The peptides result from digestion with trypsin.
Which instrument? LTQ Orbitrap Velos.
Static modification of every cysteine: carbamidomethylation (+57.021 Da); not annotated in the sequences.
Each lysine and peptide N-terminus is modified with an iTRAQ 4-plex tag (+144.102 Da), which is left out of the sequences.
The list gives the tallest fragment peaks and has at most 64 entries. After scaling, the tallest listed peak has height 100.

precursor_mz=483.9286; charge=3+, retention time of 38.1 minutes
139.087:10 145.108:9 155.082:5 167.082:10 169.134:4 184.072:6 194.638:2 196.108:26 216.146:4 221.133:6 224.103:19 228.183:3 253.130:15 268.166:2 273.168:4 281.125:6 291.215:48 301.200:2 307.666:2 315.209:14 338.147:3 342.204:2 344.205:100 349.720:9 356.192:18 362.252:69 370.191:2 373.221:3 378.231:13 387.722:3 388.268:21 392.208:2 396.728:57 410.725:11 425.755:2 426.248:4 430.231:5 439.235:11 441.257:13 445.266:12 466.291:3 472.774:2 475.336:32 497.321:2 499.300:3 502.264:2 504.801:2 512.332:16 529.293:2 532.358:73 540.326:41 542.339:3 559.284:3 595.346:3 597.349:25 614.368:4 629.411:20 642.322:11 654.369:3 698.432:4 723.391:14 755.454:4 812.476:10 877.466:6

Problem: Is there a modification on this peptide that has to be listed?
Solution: Yes, it bears phosphorylation on S8.

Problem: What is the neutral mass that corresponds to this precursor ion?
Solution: It comes to 1448.764 Da, via (m/z − 1.00728) × 3.

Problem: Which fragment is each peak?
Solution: 291.22 -> y1 | 362.25 -> y2 | 475.34 -> y3 | 532.36 -> y4 | 629.41 -> y5 | 315.21 -> y5++ | 216.15 -> b1 | 273.17 -> b2 | 344.21 -> b3 | 441.26 -> b4 | 540.33 -> b5 | 597.35 -> b6 | 654.37 -> b7 | 698.43 -> y6-H3PO4 | 349.72 -> y6-H3PO4++ | 755.45 -> y7-H3PO4 | 378.23 -> y7-H3PO4++ | 812.48 -> y8-H3PO4 | 504.80 -> y10-H3PO4++ | 723.39 -> b8-H3PO4 | 877.47 -> b10-H3PO4 | 512.33 -> a5 | 155.08 -> int PG | 268.17 -> int APV | 145.11 -> cleaved tag

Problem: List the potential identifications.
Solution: AGAPVGGS(+79.97)PGLAK
Conf.: 0.99
Also possible: none found

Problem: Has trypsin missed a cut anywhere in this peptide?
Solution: None present.

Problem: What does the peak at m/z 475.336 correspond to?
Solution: The m/z 475.336 peak is y3, meaning the last 3 residues (LAK), charge 1+.

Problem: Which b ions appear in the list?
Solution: b1, b2, b3, b4, b5, b6 and b7.